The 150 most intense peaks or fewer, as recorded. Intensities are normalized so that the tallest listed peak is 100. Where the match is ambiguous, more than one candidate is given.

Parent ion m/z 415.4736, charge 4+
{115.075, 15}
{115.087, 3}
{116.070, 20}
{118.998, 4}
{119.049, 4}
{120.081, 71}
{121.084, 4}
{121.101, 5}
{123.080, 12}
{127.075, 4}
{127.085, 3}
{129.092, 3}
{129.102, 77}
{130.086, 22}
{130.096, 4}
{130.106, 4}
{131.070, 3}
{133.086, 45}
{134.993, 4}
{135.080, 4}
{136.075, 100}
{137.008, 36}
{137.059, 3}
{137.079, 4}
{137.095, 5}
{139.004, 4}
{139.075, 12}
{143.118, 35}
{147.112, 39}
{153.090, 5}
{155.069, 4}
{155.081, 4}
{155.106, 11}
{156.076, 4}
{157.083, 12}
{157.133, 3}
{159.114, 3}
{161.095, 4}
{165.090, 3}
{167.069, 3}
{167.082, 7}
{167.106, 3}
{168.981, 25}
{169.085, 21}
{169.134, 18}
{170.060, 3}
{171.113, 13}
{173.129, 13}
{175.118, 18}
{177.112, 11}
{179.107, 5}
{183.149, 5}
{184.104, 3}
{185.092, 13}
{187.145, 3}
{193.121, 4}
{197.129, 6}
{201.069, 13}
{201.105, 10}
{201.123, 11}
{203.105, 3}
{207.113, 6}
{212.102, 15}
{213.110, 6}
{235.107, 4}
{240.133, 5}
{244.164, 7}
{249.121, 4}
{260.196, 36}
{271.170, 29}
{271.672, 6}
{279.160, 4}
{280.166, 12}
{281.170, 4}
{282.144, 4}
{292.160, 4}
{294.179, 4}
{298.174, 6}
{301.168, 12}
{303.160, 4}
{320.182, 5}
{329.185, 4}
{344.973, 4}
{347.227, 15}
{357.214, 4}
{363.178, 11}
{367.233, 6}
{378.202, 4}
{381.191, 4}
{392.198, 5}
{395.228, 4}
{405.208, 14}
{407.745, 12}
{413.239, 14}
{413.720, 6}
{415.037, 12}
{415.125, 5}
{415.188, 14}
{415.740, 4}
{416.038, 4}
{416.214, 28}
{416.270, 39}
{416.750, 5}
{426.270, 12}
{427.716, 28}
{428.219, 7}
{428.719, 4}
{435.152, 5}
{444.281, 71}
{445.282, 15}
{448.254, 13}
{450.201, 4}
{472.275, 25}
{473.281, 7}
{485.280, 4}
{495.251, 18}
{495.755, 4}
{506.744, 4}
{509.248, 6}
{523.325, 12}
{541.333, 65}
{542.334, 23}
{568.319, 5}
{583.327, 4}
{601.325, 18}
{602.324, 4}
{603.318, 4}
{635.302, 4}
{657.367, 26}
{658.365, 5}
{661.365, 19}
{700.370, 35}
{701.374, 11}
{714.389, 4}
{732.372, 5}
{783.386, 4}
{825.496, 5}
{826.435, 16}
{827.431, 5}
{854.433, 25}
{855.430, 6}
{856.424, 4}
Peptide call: SKRPNPCAYTPPSLK
Estimated confidence: secure, 99%
Next best: none
Mods: none | Chemical formula: C73H119N21O21S | Calculated monoisotopic mass: 1657.8610 Da | Precursor mass error: +2.6 ppm | Matched intensity: 38% | Bond coverage: 9 of 14 | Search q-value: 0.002
Labelled peaks:
y1-18 129.102
y1-17 130.086
y1-18 M+1 130.106
imm. Y 136.075
imm. Y M+1 137.079
y1 147.112
y2 260.196
y5^2+ 271.170
y5^2+ M+1 271.672
internal PSL-18 280.166
internal PSL-18 M+1 281.170
internal PPS 282.144
internal PSL 298.174
y3 347.227
b7^2+ 392.198
internal PPSL 395.228
y4-18 426.270
b8^2+ 427.716
b8^2+ M+1 428.219
b8^2+ M+2 428.719
y4 444.281
y4 M+1 445.282
b9^2+ 509.248
y5-18 523.325
y5 541.333
y5 M+1 542.334
b5 583.327
b7 783.386
a8 826.435
a8 M+1 827.431
b8 854.433
b8 M+1 855.430

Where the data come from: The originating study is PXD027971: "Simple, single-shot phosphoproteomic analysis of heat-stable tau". The study covers Macaca mulatta and Rattus norvegicus. Sample conditions: material: dorsolateral prefrontal cortex; time: 25.3 years of age; age group: aged; extract: heat-stable fraction, total lysate (unenriched). Cleaved with trypsin. Data were collected on Q Exactive.